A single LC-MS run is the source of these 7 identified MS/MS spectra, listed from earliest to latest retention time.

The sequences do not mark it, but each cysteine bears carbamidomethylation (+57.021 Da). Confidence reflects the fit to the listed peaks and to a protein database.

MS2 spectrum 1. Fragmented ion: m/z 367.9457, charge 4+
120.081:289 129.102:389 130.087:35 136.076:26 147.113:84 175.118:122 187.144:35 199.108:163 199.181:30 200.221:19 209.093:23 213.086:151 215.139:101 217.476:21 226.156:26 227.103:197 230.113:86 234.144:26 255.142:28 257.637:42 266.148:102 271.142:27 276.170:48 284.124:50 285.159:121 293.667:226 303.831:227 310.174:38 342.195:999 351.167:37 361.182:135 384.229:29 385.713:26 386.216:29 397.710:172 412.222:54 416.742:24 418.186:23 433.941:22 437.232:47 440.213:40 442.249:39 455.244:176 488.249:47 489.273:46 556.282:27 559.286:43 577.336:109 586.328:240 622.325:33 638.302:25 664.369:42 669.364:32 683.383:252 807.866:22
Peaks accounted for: 175.118 -> y1, 361.182 -> y3, 489.273 -> y4, 586.328 -> y5, 293.667 -> y5²⁺, 683.383 -> y6, 342.195 -> y6²⁺, 455.244 -> y8²⁺, 303.831 -> y8³⁺, 276.170 -> b2, 488.249 -> b4, 559.286 -> b5, 285.159 -> y5-NH3²⁺, 397.710 -> y7-H2O²⁺, 271.142 -> b5-H2O²⁺, 199.108 -> internal-PE-CO, 209.093 -> internal-PE-H2O, 213.086 -> internal-PD, 226.156 -> internal-KP, 227.103 -> internal-PE, 284.124 -> internal-PDA, 120.081 -> imm. F
Assignment: FKPDAPEPPKADR at M+1
Certainty: secure, 99%

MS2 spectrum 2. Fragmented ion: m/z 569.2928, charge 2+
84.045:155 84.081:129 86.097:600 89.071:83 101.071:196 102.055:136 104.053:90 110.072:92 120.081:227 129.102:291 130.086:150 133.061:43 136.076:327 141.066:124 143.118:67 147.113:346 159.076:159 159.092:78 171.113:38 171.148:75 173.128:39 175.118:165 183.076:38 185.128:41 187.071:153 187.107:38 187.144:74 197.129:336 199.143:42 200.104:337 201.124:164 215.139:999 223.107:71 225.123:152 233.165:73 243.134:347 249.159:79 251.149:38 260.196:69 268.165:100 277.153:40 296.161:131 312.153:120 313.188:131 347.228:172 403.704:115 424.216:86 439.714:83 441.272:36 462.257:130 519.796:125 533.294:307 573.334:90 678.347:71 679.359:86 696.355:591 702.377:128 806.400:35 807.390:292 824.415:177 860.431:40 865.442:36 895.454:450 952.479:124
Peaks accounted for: 147.113 -> y1, 260.196 -> y2, 347.228 -> y3, 462.257 -> y4, 533.294 -> y5, 696.355 -> y6, 824.415 -> y7, 895.454 -> y8, 243.134 -> b2, 129.102 -> y1-H2O, 130.086 -> y1-NH3, 678.347 -> y6-H2O, 806.400 -> y7-H2O, 807.390 -> y7-NH3, 403.704 -> y7-H2O²⁺, 439.714 -> y8-NH3²⁺, 225.123 -> b2-H2O, 296.161 -> b3-H2O, 424.216 -> b4-H2O, 102.055 -> a1, 215.139 -> a2, 159.076 -> internal-AN[Deamidated]-CO, 173.128 -> internal-SL-CO, 185.128 -> internal-LA, 187.071 -> internal-AN[Deamidated], 200.104 -> internal-AQ, 201.124 -> internal-SL, 313.188 -> internal-LAQ, 84.045 -> imm. E-H2O, 84.081 -> imm. K-NH3, 86.097 -> imm. L/I, 101.071 -> imm. Q, 136.076 -> imm. Y
Assignment: ELAQYAN[Deamidated]SLK
Certainty: secure, 99%

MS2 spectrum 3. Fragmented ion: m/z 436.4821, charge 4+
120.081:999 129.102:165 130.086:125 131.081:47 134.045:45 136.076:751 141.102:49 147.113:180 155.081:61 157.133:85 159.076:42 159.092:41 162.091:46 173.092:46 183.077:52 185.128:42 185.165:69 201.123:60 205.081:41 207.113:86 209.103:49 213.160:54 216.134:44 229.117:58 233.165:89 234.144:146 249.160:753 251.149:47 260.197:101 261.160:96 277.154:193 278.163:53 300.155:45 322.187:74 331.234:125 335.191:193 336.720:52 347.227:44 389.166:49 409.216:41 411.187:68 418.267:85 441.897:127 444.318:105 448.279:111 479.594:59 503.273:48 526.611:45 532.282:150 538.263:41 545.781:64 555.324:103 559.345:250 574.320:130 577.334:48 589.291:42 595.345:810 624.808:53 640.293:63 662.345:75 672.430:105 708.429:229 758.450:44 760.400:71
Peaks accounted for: 147.113 -> y1, 234.144 -> y2, 347.227 -> y3, 418.267 -> y4, 555.324 -> y5, 278.163 -> y5²⁺, 662.345 -> y11²⁺, 441.897 -> y11³⁺, 479.594 -> y12³⁺, 503.273 -> y13³⁺, 532.282 -> y14³⁺, 129.102 -> y1-H2O, 130.086 -> y1-NH3, 216.134 -> y2-H2O, 201.123 -> y4-NH3²⁺, 207.113 -> a2, 322.187 -> internal-ALH, 409.216 -> internal-SALH, 120.081 -> imm. F
Assignment: FSALHEFQNLHALSK at M+1
Certainty: secure, 99%

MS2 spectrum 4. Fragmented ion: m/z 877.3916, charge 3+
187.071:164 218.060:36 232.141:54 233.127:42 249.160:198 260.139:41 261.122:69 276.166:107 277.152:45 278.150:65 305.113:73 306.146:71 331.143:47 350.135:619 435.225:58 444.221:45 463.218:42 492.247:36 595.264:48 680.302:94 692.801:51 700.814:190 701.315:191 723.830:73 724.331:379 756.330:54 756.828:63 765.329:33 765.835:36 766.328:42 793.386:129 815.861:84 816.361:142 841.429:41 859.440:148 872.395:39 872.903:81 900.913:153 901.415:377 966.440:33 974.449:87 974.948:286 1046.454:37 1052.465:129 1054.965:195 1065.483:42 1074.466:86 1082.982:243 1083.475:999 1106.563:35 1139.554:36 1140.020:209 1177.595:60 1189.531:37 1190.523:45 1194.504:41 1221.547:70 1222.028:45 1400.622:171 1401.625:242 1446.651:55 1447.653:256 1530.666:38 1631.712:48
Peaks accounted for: 276.166 -> y2, 680.302 -> y6, 793.386 -> y7, 1052.465 -> y10, 1189.531 -> y11, 595.264 -> y11²⁺, 1400.622 -> y13, 700.814 -> y13²⁺, 765.329 -> y14²⁺, 815.861 -> y15²⁺, 872.395 -> y16²⁺, 900.913 -> y17²⁺, 1082.982 -> y20²⁺, 187.071 -> b2, 350.135 -> b3, 463.218 -> b4, 1046.454 -> b20²⁺, 756.330 -> y14-H2O²⁺, 756.828 -> y14-NH3²⁺, 1074.466 -> y20-NH3²⁺, 435.225 -> a4, 331.143 -> internal-IGC, 701.315 -> y13²⁺+i, 765.835 -> y14²⁺+i, 816.361 -> y15²⁺+i, 872.903 -> y16²⁺+i, 901.415 -> y17²⁺+i, 1083.475 -> y20²⁺+i, 1401.625 -> y13+i
Assignment: GEYIGCFGLTEPNHGSDIGSMETR at M+3
Certainty: probable, 95%

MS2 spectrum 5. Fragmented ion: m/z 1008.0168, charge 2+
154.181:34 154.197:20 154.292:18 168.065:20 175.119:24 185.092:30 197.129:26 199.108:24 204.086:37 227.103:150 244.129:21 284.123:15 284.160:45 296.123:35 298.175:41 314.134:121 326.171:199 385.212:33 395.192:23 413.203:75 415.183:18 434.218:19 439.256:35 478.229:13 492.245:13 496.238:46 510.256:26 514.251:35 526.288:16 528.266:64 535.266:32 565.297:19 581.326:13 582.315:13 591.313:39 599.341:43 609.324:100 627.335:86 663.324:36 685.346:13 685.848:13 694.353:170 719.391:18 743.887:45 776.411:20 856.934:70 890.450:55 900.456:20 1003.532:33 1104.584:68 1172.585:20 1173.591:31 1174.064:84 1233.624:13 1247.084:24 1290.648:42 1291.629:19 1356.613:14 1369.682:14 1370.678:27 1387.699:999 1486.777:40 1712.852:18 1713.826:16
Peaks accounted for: 175.119 -> y1, 434.218 -> y3, 535.266 -> y4, 663.324 -> y5, 776.411 -> y6, 890.450 -> y7, 1003.532 -> y8, 1104.584 -> y9, 1233.624 -> y10, 1290.648 -> y11, 1387.699 -> y12, 694.353 -> y12²⁺, 1486.777 -> y13, 743.887 -> y13²⁺, 1712.852 -> y15, 856.934 -> y15²⁺, 900.456 -> y16²⁺, 528.266 -> b5, 627.335 -> b6, 1369.682 -> y12-H2O, 1370.678 -> y12-NH3, 685.346 -> y12-H2O²⁺, 197.129 -> b2-H2O, 284.160 -> b3-H2O, 510.256 -> b5-H2O, 609.324 -> b6-H2O, 599.341 -> a6, 185.092 -> internal-SP, 199.108 -> internal-PE-CO, 227.103 -> internal-PE, 284.123 -> internal-PGE, 296.123 -> internal-SPE-H2O, 314.134 -> internal-SPE, 326.171 -> internal-PEV, 413.203 -> internal-SPEV, 415.183 -> internal-TSPE, 685.848 -> y12-H2O²⁺+i
Assignment: LTSPEVPGETINLQTCVR at M+1
Certainty: secure, 99%

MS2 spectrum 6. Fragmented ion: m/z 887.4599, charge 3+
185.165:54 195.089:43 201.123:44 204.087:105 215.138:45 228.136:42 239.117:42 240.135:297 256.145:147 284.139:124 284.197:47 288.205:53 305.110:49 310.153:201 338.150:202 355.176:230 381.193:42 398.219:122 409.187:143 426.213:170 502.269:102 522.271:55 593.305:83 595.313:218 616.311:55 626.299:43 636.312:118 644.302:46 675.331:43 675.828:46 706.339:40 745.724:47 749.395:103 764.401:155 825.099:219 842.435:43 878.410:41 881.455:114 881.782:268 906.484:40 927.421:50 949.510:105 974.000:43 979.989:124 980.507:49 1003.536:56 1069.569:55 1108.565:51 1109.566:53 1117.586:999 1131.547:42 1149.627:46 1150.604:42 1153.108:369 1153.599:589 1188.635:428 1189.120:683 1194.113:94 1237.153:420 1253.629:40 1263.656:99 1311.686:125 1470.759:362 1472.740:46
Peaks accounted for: 522.271 -> y4, 636.312 -> y5, 749.395 -> y6, 949.510 -> y8, 1149.627 -> y10, 1470.759 -> y13, 1117.586 -> y20²⁺, 1153.108 -> y21²⁺, 1188.635 -> y22²⁺, 1237.153 -> y23²⁺, 825.099 -> y23³⁺, 284.139 -> b2, 355.176 -> b3, 426.213 -> b4, 595.313 -> b11²⁺, 1069.569 -> b20²⁺, 1108.565 -> y20-H2O²⁺, 1003.536 -> b19-H2O²⁺, 256.145 -> a2, 398.219 -> a4, 881.455 -> precursor-NH3³⁺, 201.123 -> internal-SL, 228.136 -> internal-LN, 240.135 -> internal-PAA, 881.782 -> precursor-NH3³⁺+i, 1153.599 -> y21²⁺+i
Assignment: WPAAPNAIRPN[Deamidated]GTYSLSLLNSPYR at M+1
Certainty: probable, 85%
Other possibilities: WPAAPN[Deamidated]AIRPNGTYSLSLLNSPYR at M+1 (outside chance, 5%)

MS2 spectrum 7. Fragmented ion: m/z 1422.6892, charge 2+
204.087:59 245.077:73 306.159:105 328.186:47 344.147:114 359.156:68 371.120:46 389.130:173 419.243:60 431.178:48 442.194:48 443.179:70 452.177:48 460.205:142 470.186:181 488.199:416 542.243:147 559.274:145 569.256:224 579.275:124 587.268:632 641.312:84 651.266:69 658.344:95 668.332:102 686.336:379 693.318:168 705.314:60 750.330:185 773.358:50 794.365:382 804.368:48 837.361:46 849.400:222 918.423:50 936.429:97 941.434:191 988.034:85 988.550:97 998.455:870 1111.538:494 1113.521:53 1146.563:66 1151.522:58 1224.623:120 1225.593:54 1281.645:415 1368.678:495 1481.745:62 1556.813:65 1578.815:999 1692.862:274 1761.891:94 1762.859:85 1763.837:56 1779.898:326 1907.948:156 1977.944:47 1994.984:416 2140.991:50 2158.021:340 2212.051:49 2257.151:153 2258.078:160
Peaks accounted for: 306.159 -> y2, 419.243 -> y3, 579.275 -> y4, 693.318 -> y5, 794.365 -> y6, 941.434 -> y7, 998.455 -> y8, 1111.538 -> y9, 1224.623 -> y10, 1281.645 -> y11, 1368.678 -> y12, 1578.815 -> y14, 1692.862 -> y15, 1779.898 -> y16, 1907.948 -> y17, 1994.984 -> y18, 389.130 -> b4, 488.199 -> b5, 587.268 -> b6, 686.336 -> b7, 849.400 -> b8, 936.429 -> b9, 1151.522 -> b11, 1761.891 -> y16-H2O, 1762.859 -> y16-NH3, 1977.944 -> y18-NH3, 371.120 -> b4-H2O, 470.186 -> b5-H2O, 569.256 -> b6-H2O, 668.332 -> b7-H2O, 918.423 -> b9-H2O, 460.205 -> a5, 559.274 -> a6, 658.344 -> a7, 245.077 -> internal-DE, 328.186 -> internal-EVV, 344.147 -> internal-DEV, 431.178 -> internal-SDEV
Assignment: GSDEVVVYSQSNPISGLLGFTNCLMR at M+1
Certainty: secure, 99%

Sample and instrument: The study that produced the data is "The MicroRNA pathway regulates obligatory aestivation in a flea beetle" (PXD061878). Species: Psylliodes chrysocephalus. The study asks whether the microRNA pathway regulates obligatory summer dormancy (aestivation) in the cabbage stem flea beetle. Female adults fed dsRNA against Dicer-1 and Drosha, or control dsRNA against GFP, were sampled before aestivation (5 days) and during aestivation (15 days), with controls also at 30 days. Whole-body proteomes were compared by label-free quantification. Experimental condition: material: whole body, adult females (pool of 4). Digest: trypsin. Peptides were fragmented with HCD and the spectra were recorded on Q Exactive.